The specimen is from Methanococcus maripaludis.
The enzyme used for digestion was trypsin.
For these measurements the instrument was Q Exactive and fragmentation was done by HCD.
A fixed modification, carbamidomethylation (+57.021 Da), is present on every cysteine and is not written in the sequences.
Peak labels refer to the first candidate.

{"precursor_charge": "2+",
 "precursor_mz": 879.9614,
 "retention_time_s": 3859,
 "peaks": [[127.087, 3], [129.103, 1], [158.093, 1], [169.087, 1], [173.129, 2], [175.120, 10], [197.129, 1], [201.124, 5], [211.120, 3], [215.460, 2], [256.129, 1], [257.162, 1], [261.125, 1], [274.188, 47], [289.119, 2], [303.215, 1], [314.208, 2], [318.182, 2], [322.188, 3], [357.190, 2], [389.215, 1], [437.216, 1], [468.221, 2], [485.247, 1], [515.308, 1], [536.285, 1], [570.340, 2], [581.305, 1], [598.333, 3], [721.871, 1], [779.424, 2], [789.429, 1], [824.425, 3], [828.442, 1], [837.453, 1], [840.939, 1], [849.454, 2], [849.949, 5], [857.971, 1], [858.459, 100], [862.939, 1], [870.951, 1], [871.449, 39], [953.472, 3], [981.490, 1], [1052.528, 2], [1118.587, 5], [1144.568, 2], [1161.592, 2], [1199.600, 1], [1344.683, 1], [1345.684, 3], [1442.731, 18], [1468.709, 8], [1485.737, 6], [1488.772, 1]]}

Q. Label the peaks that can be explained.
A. {"y1-NH3": 158.093, "y1": 175.120, "b2-NH3": 211.120, "y2-NH3": 257.162, "y2": 274.188, "b3": 357.190, "y3": 389.215, "b4-NH3": 468.221, "b4": 485.247, "a5": 570.340, "y9++": 581.305, "b5": 598.333, "y6-NH3": 789.429, "b7": 824.425, "precursor-H2O++": 870.951, "precursor-NH3++": 871.449, "b8": 953.472, "y9-NH3": 1144.568, "y9": 1161.592, "b10": 1199.600, "b12-NH3": 1468.709, "b12": 1485.737}

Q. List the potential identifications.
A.
1) AREQLPEEVFK[Carbamyl]DVR [90%]

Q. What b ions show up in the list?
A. b3, b4, b5, b7, b8, b10 and b12.

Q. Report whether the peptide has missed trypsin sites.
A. Yes: after R2 (1 in all).

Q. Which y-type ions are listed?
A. y1, y2, y3 and y9.